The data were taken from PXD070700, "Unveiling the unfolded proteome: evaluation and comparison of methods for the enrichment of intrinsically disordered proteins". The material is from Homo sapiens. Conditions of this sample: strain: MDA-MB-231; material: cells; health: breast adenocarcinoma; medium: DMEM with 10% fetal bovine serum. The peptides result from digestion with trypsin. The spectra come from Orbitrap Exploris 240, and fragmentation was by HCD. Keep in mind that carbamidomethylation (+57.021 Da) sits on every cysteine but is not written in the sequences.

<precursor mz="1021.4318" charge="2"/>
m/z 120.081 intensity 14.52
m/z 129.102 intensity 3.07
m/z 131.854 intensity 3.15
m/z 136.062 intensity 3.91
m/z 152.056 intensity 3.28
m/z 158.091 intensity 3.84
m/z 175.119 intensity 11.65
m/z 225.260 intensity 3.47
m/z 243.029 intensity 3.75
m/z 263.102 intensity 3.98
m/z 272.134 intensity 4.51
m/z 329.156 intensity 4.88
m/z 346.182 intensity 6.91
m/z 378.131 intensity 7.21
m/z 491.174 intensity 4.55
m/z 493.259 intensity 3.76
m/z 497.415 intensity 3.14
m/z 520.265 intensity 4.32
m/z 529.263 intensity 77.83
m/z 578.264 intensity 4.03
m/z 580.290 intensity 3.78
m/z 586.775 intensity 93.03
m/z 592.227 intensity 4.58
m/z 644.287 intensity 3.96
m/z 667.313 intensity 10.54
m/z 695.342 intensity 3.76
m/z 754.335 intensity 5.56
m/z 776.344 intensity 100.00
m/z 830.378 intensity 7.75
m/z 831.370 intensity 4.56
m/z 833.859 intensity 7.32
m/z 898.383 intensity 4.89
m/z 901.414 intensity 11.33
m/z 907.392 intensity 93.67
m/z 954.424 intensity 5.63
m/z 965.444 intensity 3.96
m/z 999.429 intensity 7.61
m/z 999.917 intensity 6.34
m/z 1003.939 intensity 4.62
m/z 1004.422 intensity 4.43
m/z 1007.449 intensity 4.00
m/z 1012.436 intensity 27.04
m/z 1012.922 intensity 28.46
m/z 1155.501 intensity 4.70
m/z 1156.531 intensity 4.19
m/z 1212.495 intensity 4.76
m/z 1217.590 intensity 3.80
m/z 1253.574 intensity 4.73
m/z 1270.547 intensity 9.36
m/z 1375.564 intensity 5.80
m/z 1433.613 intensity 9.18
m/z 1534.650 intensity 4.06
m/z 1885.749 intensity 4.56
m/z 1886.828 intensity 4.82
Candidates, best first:
* (ac)-ADFDTYDDRAYSSFGGGR (very strong)
Modified residues: acetylation on the N-terminus | Chemical formula: C88H120N24O33 | Calculated monoisotopic mass: 2040.8450 Da | Precursor mass error: +2.0 ppm | Matched intensity: 86% | Bond coverage: 14 of 17 | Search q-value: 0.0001 | Source protein: Eukaryotic translation initiation factor 4H (EIF4H, Q15056) | Residues: 2-19 | Measured neutral mass: 2040.849 Da
Peaks accounted for:
776.34,y14++
907.39,y16++
586.78,y11++
529.26,y10++
1012.92,precursor-NH3++
1012.44,precursor-H2O++
120.08,Imm-F
175.12,y1
901.41,y9
667.31,y7
1270.55,y12-NH3
1433.61,y13-NH3
830.38,y8
833.86,y15++
378.13,int(DFD)
346.18,y4
1375.56,b11
898.38,y16-H2O++
329.16,y4-NH3
1212.50,b10
1155.50,y11-NH3
592.23,b5
491.17,b4
272.13,y3-NH3
520.27,y10-H2O++
1534.65,y14-NH3
578.26,y11-NH3++
263.10,int(DF)
644.29,y12++
158.09,y1-NH3
580.29,y6
493.26,y5